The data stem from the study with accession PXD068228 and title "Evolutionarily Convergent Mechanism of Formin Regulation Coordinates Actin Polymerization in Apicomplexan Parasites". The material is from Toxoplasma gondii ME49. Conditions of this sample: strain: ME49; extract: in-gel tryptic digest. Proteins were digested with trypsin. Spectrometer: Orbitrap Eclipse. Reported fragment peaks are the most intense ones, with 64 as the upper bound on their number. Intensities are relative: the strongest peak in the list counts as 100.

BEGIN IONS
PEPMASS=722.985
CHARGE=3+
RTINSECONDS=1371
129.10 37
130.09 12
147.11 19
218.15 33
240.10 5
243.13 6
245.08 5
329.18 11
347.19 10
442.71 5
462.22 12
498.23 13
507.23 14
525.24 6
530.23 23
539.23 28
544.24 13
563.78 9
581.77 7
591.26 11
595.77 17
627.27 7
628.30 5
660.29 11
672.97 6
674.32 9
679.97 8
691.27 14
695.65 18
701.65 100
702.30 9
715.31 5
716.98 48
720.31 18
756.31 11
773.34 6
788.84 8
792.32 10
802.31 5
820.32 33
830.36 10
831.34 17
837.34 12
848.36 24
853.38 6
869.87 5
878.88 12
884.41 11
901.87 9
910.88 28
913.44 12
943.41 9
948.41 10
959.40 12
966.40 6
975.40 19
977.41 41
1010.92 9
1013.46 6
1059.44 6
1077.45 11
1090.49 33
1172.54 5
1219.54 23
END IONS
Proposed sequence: EREEM[+15.9949]EKELEQEEDEAK [near certain, 99%]
Theoretical neutral mass: 2165.9270 Da; Share of listed intensity explained: 84%; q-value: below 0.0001; Organism: Toxoplasma gondii; Precursor neutral mass: 2165.933 Da; Order not shown by the fragments: R2-E4
Peak identities: 147.11 -> y1; 218.15 -> y2; 347.19 -> y3; 462.22 -> y4; 591.26 -> y5; 720.31 -> y6; 848.36 -> y7; 977.41 -> y8; 1090.49 -> y9; 1219.54 -> y10; 674.32 -> y11(2+); 679.97 -> y16(3+); 544.24 -> b4; 691.27 -> b5; 820.32 -> b6; 948.41 -> b7; 1077.45 -> b8; 539.23 -> b8(2+); 595.77 -> b9(2+); 660.29 -> b10(2+); 788.84 -> b12(2+); 910.88 -> b14(2+); 975.40 -> b15(2+); 1010.92 -> b16(2+); 129.10 -> y1-18; 130.09 -> y1-17; 329.18 -> y3-18; 702.30 -> y6-18; 830.36 -> y7-18; 831.34 -> y7-17; 959.40 -> y8-18; 627.27 -> b5-64; 756.31 -> b6-64; 802.31 -> b6-18; 884.41 -> b7-64; 1013.46 -> b8-64; 1059.44 -> b8-18; 530.23 -> b8-18(2+); 1172.54 -> b9-18; 901.87 -> b14-18(2+); 966.40 -> b15-18(2+); 792.32 -> a6; 701.65 -> precursor-64(3+); 716.98 -> precursor-18(3+); 243.13 -> internal EL; 245.08 -> internal ED